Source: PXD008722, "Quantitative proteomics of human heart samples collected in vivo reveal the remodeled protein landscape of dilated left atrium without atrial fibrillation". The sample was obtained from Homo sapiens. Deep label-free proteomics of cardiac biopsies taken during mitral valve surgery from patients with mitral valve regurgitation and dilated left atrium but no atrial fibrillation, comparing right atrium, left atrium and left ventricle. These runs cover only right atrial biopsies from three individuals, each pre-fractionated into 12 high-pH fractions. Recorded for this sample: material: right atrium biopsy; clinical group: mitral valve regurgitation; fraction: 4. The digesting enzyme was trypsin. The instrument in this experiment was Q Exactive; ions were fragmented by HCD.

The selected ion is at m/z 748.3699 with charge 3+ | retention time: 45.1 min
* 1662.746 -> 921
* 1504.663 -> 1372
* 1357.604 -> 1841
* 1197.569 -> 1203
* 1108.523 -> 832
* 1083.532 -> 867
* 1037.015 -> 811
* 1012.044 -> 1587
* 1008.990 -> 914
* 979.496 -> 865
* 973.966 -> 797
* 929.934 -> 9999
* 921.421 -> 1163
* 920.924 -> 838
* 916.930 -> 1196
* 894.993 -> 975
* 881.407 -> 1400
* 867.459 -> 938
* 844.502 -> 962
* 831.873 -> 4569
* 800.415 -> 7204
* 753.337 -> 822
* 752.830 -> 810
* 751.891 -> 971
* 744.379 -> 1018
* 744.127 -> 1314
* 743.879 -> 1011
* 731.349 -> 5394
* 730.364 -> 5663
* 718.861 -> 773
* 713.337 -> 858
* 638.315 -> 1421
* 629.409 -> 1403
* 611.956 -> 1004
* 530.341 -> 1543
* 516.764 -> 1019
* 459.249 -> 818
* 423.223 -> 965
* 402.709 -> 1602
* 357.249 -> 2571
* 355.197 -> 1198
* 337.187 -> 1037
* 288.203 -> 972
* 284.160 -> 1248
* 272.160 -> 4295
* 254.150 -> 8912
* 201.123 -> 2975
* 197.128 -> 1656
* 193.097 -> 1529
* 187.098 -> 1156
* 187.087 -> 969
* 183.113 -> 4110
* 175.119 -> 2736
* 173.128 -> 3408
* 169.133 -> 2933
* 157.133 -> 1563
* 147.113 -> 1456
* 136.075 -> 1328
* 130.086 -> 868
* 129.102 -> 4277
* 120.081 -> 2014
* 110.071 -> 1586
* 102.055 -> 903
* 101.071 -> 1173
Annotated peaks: y16^2+ (929.934), b3-H2O (254.150), y14^2+ (831.873), b3 (272.160), y1-H2O (129.102), b2-H2O (183.113), a2 (173.128), b2 (201.123), internal PV-CO (169.133), immonium F (120.081), y11 (1357.604), internal PV (197.128), y1 (147.113), y5 (638.315), y15^2+ (881.407), y12 (1504.663), internal PVS (284.160), y10 (1197.569), internal PVSA (355.197), immonium Q (101.071), y16-NH3^2+ (921.421), y3 (423.223), y7 (867.459), y14 (1662.746), immonium E (102.055), y1-NH3 (130.086), y9 (1083.532), y16-H2O^2+ (920.924)
Peptide call: LSAIPVSAFC(cam)NSETKSQFEK
How sure: near certain
Calculated monoisotopic mass: 2242.0940 Da | Precursor error: -2.7 ppm | Intensity explained: 54% | Protein match: Kynurenine--oxoglutarate transaminase 3 (KYAT3, Q6YP21) | Residues: 407-426 | Taxon: Homo sapiens | Neutral mass: 2242.088 Da | Residues the ladder does not order: L1-S2, S7-A8, S12-E13, T14-K15, S16-Q17, F18-E19